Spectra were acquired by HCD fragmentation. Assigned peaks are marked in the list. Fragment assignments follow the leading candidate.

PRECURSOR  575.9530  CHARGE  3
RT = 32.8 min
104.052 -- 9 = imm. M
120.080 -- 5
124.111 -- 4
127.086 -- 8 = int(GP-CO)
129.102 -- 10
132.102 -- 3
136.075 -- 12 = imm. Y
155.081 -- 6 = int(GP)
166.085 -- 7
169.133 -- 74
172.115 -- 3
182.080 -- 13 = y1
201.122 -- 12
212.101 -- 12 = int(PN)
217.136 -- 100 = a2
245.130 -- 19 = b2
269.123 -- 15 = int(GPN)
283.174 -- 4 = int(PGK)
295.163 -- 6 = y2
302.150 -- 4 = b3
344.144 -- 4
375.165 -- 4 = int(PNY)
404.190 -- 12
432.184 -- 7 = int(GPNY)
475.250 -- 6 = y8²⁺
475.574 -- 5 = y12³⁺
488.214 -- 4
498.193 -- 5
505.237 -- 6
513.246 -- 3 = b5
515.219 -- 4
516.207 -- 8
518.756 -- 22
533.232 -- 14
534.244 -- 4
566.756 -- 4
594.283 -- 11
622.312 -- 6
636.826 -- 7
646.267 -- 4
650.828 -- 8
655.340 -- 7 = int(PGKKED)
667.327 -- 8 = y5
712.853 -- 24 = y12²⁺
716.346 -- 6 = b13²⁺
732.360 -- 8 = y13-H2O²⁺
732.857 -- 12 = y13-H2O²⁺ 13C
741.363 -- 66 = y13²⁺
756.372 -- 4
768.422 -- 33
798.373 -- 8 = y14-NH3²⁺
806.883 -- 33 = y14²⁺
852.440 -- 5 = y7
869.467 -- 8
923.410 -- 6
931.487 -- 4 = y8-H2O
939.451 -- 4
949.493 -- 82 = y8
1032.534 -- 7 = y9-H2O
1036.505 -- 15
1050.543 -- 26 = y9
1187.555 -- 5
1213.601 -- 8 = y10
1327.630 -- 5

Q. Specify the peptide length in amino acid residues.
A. A total of 15 residues.

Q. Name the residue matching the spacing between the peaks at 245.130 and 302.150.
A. The residue mass of glycine (G) is 57.021, which matches the gap of 57.020.

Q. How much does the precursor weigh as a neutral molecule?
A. 1724.837 Da, where the mass equals 3 times (m/z − 1.00728).

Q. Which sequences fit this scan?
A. IMGPNYTPGKKEDLY (confidence 99%)